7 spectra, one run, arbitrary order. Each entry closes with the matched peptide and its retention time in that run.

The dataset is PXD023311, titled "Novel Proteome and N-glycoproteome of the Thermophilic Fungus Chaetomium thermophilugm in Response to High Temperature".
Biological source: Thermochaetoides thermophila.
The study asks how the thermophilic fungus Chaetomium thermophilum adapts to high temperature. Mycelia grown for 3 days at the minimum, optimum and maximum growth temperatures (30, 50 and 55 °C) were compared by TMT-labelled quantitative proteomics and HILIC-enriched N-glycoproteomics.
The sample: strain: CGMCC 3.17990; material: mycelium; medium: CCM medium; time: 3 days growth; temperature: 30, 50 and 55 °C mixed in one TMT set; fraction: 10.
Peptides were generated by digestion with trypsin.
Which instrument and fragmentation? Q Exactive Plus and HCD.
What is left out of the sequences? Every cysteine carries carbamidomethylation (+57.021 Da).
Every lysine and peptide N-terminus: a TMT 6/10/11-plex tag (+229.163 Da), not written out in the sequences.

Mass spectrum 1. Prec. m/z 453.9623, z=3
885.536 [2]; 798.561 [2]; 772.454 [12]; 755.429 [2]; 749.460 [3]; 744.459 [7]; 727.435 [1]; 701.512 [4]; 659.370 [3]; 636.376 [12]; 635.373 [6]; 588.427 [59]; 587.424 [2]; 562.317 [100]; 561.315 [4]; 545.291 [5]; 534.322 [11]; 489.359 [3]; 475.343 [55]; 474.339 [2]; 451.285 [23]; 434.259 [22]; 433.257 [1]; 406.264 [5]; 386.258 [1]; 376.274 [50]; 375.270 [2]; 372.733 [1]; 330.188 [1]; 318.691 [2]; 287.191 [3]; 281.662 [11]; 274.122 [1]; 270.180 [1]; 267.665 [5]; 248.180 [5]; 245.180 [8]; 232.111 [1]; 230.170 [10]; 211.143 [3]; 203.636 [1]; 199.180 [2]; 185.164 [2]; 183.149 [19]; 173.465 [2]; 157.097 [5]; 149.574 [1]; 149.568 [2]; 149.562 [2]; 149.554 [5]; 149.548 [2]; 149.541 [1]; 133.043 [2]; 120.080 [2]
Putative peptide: GFQPIIVK 0.99
Peak labels:
376.274,y1
475.343,y2
588.427,y3
701.512,y4
798.561,y5
287.191,b1
434.259,b2
562.317,b3
659.370,b4
772.454,b5
885.536,b6
545.291,b3-NH3
755.429,b5-NH3
406.264,a2
534.322,a3
744.459,a5
183.149,int. PI-CO
211.143,int. PI
120.080,imm(F)
230.170,tag ion
RT: 25.3 min

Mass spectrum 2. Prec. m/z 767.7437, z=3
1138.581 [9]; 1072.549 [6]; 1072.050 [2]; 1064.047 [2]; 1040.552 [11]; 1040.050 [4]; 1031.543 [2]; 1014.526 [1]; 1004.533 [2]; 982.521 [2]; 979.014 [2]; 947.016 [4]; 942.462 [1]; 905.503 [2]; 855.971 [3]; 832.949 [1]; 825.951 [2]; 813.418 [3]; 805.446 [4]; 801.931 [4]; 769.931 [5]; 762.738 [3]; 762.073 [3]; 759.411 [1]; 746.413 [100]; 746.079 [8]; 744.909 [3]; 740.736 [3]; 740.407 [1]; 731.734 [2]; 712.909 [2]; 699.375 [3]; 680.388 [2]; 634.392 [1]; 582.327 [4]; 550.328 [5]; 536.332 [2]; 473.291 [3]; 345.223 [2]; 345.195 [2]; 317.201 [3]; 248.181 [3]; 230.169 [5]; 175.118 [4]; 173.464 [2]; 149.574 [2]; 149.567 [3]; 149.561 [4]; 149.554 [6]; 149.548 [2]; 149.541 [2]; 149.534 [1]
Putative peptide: DM[Oxidation]VTNKPVENPQEAVR 0.99
Peak labels:
175.118,y1
345.223,y3
699.375,y6
813.418,y7
942.462,y8
1138.581,y10
805.446,y12++
855.971,y13++
905.503,y14++
345.195,b1
582.327,b6++
680.388,b8++
744.909,b9++
801.931,b10++
979.014,b13++
1014.526,b14++
317.201,a1
746.413,precursor-CH4SO+++
762.073,precursor-NH3+++
230.169,tag ion
RT: 12.8 min

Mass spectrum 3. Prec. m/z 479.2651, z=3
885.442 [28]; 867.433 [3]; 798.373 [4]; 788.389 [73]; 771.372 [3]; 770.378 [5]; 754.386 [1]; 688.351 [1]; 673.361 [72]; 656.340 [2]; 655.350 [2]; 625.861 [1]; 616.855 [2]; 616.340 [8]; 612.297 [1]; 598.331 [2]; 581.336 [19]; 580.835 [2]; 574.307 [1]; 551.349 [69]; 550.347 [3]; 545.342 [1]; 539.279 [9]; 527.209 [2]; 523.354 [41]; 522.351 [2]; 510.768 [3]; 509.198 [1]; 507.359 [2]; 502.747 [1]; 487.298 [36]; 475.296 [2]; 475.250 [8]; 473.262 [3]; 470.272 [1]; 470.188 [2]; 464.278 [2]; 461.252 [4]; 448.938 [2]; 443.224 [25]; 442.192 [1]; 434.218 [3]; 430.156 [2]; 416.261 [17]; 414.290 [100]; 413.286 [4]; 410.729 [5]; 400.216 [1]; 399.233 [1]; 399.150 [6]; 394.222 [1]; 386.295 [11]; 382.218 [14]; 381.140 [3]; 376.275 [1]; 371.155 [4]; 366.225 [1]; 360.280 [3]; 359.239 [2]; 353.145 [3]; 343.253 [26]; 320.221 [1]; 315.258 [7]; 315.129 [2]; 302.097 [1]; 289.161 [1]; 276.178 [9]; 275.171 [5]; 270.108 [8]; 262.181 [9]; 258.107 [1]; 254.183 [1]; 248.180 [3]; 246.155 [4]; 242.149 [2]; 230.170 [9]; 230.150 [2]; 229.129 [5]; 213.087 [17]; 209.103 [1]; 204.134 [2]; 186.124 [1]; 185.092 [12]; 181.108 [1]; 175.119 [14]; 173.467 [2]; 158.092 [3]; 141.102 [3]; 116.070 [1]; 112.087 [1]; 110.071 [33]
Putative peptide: LAHPDGEAGIAR 0.99
Peak labels:
175.119,y1
246.155,y2
359.239,y3
416.261,y4
487.298,y5
616.340,y6
673.361,y7
788.389,y8
885.442,y9
443.224,y9++
343.253,b1
414.290,b2
551.349,b3
276.178,b3++
382.218,b5++
410.729,b6++
475.250,b7++
510.768,b8++
539.279,b9++
158.092,y1-NH3
229.129,y2-NH3
399.233,y4-NH3
470.272,y5-NH3
598.331,y6-H2O
655.350,y7-H2O
656.340,y7-NH3
770.378,y8-H2O
867.433,y9-H2O
434.218,y9-H2O++
502.747,y10-H2O++
315.258,a1
386.295,a2
523.354,a3
473.262,precursor-H2O+++
181.108,int. AH-CO
185.092,int. PD-CO
209.103,int. AH
213.087,int. PD
242.149,int. AGI
258.107,int. GEA
270.108,int. PDG
302.097,int. DGE
315.129,int. GEAG
399.150,int. PDGE
470.188,int. PDGEA
527.209,int. PDGEAG
110.071,imm(H)
112.087,imm(R-NH3)
230.170,tag ion
RT: 10.9 min

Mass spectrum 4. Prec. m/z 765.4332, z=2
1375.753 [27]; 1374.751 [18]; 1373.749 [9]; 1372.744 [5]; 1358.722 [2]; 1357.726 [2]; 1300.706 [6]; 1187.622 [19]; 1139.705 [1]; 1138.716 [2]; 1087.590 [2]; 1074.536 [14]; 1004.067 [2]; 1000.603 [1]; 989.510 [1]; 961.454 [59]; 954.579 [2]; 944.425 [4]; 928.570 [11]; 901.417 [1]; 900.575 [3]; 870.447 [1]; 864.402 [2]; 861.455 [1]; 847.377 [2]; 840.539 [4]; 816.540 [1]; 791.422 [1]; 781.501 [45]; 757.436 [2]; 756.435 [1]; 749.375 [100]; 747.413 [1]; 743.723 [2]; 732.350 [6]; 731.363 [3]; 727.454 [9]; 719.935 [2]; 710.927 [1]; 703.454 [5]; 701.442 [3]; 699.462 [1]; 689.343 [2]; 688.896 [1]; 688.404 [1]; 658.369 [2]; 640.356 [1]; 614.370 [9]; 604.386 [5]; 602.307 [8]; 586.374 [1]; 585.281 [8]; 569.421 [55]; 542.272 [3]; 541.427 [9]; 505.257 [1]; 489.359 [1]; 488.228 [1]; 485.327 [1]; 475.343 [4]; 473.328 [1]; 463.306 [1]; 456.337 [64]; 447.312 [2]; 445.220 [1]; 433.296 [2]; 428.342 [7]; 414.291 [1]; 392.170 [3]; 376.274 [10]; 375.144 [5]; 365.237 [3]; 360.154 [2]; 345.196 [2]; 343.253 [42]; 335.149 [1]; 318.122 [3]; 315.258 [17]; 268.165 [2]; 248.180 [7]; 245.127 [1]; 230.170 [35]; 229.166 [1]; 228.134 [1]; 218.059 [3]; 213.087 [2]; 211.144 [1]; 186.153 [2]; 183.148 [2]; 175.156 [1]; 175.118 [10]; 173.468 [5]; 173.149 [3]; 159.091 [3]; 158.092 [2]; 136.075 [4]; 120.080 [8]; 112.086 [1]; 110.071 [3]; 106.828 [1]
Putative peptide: LLIPDFPLGCR 0.90
Peak labels:
175.118,y1
335.149,y2
392.170,y3
505.257,y4
602.307,y5
749.375,y6
864.402,y7
961.454,y8
1074.536,y9
1187.622,y10
343.253,b1
456.337,b2
569.421,b3
781.501,b5
928.570,b6
158.092,y1-NH3
318.122,y2-NH3
375.144,y3-NH3
488.228,y4-NH3
585.281,y5-NH3
732.350,y6-NH3
847.377,y7-NH3
944.425,y8-NH3
315.258,a1
428.342,a2
541.427,a3
900.575,a6
756.435,precursor-H2O++
183.148,int. IP-CO
211.144,int. IP
213.087,int. PD
218.059,int. GC
245.127,int. FP
268.165,int. PLG
360.154,int. PDF
112.086,imm(R-NH3)
120.080,imm(F)
230.170,tag ion
RT: 33.5 min

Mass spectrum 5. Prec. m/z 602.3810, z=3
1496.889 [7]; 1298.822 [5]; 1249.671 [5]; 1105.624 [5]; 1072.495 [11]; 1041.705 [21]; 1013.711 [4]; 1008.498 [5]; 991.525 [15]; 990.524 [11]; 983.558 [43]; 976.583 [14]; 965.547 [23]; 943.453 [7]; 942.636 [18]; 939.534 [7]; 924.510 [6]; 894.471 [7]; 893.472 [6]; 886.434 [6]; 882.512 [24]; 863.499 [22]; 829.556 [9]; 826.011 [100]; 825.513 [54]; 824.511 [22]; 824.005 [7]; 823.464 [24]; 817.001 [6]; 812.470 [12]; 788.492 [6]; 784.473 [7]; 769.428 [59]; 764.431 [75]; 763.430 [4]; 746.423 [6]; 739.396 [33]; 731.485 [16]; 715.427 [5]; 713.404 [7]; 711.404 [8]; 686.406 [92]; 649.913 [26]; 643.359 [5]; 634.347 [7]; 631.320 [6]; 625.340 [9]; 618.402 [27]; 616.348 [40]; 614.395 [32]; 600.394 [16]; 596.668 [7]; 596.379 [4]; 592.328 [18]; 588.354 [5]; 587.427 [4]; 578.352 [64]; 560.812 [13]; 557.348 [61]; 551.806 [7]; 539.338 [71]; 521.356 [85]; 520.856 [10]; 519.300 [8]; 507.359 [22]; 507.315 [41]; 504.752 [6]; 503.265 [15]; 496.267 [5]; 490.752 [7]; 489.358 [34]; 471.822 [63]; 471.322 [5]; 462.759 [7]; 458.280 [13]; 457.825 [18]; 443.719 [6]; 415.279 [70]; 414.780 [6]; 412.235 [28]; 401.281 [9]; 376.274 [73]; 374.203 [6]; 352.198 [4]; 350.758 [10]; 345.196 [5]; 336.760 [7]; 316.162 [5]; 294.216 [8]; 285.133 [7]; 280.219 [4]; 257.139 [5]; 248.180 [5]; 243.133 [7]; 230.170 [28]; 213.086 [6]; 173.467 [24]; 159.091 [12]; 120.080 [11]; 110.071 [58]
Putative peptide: KIELVWAMK 0.99
Peak labels:
376.274,y1
507.315,y2
578.352,y3
764.431,y4
863.499,y5
976.583,y6
1105.624,y7
587.427,b1
294.216,b1++
350.758,b2++
829.556,b3
415.279,b3++
942.636,b4
471.822,b4++
1041.705,b5
521.356,b5++
614.395,b6++
1298.822,b7
649.913,b7++
715.427,b8++
746.423,y4-H2O
374.203,y4-NH3++
1013.711,a5
596.379,precursor-H2O+++
159.091,imm(W)
230.170,tag ion
Probable second peptide in the scan: DLVPDLTHFYK [z=3] - b2 458.280, y2 539.338, b3 557.348, y3 686.406, b5 769.428, y4 823.464, b6 882.512, y5 924.510, b7 983.558, y8 1249.671
RT: 29.2 min

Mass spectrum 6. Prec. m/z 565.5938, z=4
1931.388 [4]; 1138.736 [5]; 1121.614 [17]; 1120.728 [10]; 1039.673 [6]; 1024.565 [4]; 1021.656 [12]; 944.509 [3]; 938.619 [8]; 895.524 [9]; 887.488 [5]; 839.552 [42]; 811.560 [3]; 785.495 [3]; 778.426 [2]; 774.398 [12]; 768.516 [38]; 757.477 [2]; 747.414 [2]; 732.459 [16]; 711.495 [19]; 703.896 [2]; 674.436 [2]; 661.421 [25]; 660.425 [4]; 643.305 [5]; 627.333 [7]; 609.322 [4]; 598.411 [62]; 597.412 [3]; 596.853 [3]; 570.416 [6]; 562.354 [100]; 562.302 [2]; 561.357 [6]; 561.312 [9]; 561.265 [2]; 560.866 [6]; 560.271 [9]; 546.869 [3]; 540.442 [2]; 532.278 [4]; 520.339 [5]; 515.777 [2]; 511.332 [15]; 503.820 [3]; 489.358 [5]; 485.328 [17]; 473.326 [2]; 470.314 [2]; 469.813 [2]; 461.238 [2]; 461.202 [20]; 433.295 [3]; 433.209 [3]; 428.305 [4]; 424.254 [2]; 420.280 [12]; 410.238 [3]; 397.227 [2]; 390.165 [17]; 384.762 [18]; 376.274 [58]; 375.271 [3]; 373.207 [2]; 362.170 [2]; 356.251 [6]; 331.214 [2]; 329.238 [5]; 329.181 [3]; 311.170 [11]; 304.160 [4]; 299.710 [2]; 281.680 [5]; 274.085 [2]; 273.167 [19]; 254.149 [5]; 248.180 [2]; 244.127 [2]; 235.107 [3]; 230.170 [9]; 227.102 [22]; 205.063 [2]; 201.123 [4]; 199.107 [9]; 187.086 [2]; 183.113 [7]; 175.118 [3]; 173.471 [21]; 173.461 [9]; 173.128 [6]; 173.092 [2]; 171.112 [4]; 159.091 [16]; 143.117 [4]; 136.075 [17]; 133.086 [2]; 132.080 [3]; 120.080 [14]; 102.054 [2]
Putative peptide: VVGLLGAVTVPEYAVWK 0.99
Peak labels:
376.274,y1
562.354,y2
281.680,y2++
661.421,y3
331.214,y3++
732.459,y4
895.524,y5
1024.565,y6
1121.614,y7
561.312,y7++
329.238,b1
428.305,b2
485.328,b3
598.411,b4
711.495,b5
768.516,b6
839.552,b7
938.619,b8
1039.673,b9
1138.736,b10
273.167,y2-NH3++
1021.656,b9-H2O
1120.728,b10-H2O
570.416,a4
811.560,a7
143.117,int. GL-CO
171.112,int. GL
173.128,int. VT-CO
183.113,int. VT-H2O
199.107,int. PE-CO
201.123,int. VT
227.102,int. PE
235.107,int. YA
329.181,int. GAVT
390.165,int. PEY
461.202,int. PEYA
560.271,int. PEYAV
102.054,imm(E)
136.075,imm(Y)
159.091,imm(W)
230.170,tag ion
RT: 35.2 min

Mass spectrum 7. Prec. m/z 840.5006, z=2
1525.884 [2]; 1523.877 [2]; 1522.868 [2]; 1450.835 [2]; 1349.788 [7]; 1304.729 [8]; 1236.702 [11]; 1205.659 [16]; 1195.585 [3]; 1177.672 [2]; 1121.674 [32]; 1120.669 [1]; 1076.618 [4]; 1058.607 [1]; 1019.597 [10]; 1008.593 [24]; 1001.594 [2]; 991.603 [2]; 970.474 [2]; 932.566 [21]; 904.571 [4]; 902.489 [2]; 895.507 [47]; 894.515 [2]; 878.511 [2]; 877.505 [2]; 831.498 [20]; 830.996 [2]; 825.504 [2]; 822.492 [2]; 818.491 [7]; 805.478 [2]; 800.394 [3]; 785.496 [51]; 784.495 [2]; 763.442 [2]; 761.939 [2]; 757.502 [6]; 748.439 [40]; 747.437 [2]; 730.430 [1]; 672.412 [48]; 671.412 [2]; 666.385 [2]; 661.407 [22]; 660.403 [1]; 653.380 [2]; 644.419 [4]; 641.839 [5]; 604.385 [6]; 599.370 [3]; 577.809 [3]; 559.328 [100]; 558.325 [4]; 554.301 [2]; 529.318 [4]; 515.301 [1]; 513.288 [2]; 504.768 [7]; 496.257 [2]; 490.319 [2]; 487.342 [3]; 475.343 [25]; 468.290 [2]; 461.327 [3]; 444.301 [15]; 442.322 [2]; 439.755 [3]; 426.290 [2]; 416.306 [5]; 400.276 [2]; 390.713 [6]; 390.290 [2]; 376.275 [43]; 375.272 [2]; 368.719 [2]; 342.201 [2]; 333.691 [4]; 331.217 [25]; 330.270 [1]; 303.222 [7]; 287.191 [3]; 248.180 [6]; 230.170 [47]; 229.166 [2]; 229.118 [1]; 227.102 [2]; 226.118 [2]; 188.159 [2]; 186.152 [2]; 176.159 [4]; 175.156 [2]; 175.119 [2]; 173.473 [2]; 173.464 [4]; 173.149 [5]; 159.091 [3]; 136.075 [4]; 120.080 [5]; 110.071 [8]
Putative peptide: TLDLLFSGEVK 0.99
Peak labels:
376.275,y1
475.343,y2
604.385,y3
661.407,y4
748.439,y5
895.507,y6
1008.593,y7
1121.674,y8
1236.702,y9
1349.788,y10
331.217,b1
444.301,b2
559.328,b3
672.412,b4
785.496,b5
932.566,b6
1019.597,b7
1076.618,b8
1205.659,b9
1304.729,b10
730.430,y5-H2O
877.505,y6-H2O
666.385,y10-H2O++
426.290,b2-H2O
1001.594,b7-H2O
1058.607,b8-H2O
303.222,a1
416.306,a2
644.419,a4
757.502,a5
904.571,a6
991.603,a7
1177.672,a9
831.498,precursor-H2O++
229.118,int. LD
342.201,int. LDL
120.080,imm(F)
230.170,tag ion
878.511,y6-H2O isotope
RT: 32.8 min